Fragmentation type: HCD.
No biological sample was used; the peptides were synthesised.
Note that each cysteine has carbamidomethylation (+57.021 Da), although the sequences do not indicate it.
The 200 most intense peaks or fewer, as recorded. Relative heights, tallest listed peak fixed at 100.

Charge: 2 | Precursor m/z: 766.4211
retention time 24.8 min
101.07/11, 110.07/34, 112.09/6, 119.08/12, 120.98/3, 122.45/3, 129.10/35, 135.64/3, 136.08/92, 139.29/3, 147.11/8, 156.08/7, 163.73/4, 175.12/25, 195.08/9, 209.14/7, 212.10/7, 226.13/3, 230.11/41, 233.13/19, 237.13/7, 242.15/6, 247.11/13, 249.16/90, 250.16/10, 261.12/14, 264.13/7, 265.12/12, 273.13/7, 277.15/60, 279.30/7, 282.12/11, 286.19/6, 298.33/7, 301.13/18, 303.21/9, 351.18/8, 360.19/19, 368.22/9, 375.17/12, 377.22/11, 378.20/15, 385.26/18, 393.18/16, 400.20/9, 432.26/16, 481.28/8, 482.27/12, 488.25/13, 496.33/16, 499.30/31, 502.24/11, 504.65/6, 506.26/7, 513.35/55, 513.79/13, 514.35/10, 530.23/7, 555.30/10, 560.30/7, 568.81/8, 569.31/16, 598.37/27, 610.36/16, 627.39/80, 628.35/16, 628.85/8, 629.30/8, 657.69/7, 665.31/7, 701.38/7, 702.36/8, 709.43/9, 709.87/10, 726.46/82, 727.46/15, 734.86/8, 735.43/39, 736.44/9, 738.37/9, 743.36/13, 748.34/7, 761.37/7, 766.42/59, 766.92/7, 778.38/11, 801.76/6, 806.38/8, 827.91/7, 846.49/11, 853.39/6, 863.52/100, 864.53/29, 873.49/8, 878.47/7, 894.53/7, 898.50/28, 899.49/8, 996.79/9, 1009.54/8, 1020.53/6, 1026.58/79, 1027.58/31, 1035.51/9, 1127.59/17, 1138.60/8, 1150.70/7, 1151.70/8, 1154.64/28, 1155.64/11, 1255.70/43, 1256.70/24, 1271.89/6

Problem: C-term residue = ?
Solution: It is lysine (K).

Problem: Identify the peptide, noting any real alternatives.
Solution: LYTQYHVNPLRK
Estimated confidence: 0.99

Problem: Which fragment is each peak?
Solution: y7 = 863.52 | Imm-Y = 136.08 | a2 = 249.16 | y6 = 726.46 | y5 = 627.39 | y8 = 1026.58 | b2 = 277.15 | y4 = 513.35 | y10 = 1255.70 | internal TQ = 230.11 | y1-H2O = 129.10 | Imm-H = 110.07 | y8 isotope = 1027.58 | y7 isotope = 864.53 | y9 = 1154.64 | y10 isotope = 1256.70 | b3-H2O = 360.19 | internal YH = 301.13 | y4-NH3 = 496.33 | y10++ = 628.35 | internal YTQ = 393.18 | y7++ = 432.26 | y9-NH3++ = 569.31 | y5-NH3 = 610.36 | y6 isotope = 727.46 | b3 = 378.20 | internal YT-H2O = 247.11 | y8++ = 513.79 | b4-H2O = 488.25 | internal YTQ-H2O = 375.17 | internal YT = 265.12 | y9 isotope = 1155.64 | y7-NH3 = 846.49 | a6 = 778.38 | Imm-Q = 101.07 | y4 isotope = 514.35 | a2 isotope = 250.16 | y11++ = 709.87 | y2 = 303.21 | y6-NH3 = 709.43 | internal YHV = 400.20 | y10++ isotope = 628.85 | y1 = 147.11 | b6 = 806.38 | internal HVN = 351.18 | internal TQYH = 530.23 | internal YH-CO = 273.13 | internal NP = 212.10 | y11-NH3++ = 701.38 | b4 = 506.26 | Imm-R-NH3 = 112.09 | y2-NH3 = 286.19

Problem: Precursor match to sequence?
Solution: Error in ppm: -2.0 (calculated m/z 766.4226).

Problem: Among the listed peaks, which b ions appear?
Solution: b2, b3, b4 and b6.

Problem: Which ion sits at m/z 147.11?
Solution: It is y1 at m/z 147.11: the last residue (K), charge 1+.